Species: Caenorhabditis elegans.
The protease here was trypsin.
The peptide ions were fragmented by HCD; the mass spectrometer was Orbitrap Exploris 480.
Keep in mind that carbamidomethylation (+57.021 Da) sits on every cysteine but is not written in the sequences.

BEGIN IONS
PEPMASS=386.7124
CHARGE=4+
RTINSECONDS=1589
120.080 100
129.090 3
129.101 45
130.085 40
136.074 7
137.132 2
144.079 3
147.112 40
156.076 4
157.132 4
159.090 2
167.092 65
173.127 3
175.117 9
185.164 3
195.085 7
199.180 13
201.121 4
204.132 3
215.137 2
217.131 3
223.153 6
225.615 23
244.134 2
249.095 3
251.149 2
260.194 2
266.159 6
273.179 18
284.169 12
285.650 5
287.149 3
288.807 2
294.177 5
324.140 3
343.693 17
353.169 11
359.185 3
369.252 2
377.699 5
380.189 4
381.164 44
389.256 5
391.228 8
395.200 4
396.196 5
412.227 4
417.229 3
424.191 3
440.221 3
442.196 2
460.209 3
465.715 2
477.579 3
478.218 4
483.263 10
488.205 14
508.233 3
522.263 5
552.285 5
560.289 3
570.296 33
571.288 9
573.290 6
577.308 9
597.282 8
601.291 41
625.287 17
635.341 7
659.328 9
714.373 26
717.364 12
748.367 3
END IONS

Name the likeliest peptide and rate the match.
ILSRDELFSAQHK, probability 0.99

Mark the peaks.
immonium F = 120.080 | y1-H2O = 129.101 | y1-NH3 = 130.085 | y1 = 147.112 | a2 = 199.180 | y2-H2O = 266.159 | y2 = 284.169 | y5^2+ = 285.650 | y6^2+ = 359.185 | y3-NH3 = 395.200 | y3 = 412.227 | SAQH internal = 424.191 | y12^3+ = 477.579 | y4 = 483.263 | SRDE internal = 488.205 | y5-H2O = 552.285 | y5 = 570.296 | y11^2+ = 659.328 | b6 = 714.373 | y6 = 717.364

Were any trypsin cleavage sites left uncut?
The enzyme failed to cut after R4, giving a count of 1.

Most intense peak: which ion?
m/z 120.080 is identified as immonium F, representing the immonium ion of phenylalanine.

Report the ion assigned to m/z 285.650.
The ion observed at m/z 285.650 is y5^2+. It represents the last 5 residues (SAQHK), charge 2+.

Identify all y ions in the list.
y1, y2, y3, y4, y5, y6, y11 and y12.